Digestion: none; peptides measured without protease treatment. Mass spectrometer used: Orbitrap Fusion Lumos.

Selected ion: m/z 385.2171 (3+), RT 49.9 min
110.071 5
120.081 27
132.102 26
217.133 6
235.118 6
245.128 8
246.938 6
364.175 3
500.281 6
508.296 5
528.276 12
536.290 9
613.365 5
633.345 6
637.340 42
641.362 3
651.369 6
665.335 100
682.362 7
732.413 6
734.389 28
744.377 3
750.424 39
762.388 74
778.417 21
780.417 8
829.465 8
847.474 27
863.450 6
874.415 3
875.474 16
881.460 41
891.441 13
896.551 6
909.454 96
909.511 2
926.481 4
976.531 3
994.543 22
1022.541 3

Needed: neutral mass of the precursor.
Multiplying (m/z − 1.00728) by 3 gives a neutral mass of 1152.629 Da.

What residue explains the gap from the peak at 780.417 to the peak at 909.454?
The observed gap, 129.037, agrees with the residue mass of glutamate (E), 129.043.

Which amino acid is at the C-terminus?
That is leucine or isoleucine (L/I).

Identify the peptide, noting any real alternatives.
1) FPHLREEIL (0.99)

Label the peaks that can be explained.
110.071 imm. H; 120.081 imm. F; 132.102 y1; 217.133 a2; 245.128 b2; 364.175 b3-H2O; 528.276 int LREE; 536.290 int HLRE; 633.345 int PHLRE; 641.362 y5-H2O; 651.369 b5; 762.388 int PHLREE; 780.417 b6; 881.460 a7; 891.441 b7-H2O; 909.454 b7; 909.511 y7; 994.543 a8; 1022.541 b8